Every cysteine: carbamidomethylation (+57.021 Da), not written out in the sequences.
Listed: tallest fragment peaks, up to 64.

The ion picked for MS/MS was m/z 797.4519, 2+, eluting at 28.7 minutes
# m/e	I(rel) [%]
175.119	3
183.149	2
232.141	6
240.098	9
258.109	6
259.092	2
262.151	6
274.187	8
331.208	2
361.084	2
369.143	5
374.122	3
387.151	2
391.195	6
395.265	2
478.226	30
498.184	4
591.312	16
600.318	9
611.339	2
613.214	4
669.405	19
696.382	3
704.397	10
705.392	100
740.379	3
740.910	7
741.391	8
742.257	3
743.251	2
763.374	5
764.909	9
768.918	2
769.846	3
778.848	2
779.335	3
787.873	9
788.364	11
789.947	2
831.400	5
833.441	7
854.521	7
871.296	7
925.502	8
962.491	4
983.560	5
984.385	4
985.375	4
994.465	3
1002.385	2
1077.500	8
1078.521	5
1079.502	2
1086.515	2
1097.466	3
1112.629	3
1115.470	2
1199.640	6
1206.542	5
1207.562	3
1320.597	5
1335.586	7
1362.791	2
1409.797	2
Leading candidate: LAPISEEGKPQLVGR, probability 99%
Modified residues: none | Elemental formula: C70H120N20O22 | Precursor mass error: +0.4 ppm
Fragment ions:
- 175.119: y1
- 232.141: y2
- 259.092: internal-EE
- 331.208: y3
- 395.265: b4
- 591.312: y11-H2O²⁺
- 600.318: y11²⁺
- 611.339: b6
- 669.405: y6
- 696.382: y13-H2O²⁺
- 705.392: y13²⁺
- 740.379: b7
- 740.910: y14²⁺
- 854.521: y8
- 925.502: b9
- 983.560: y9
- 1199.640: y11

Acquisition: Recorded for this sample: run type: standard. The experiment used HCD for fragmentation. These are synthetic peptides, not a digest.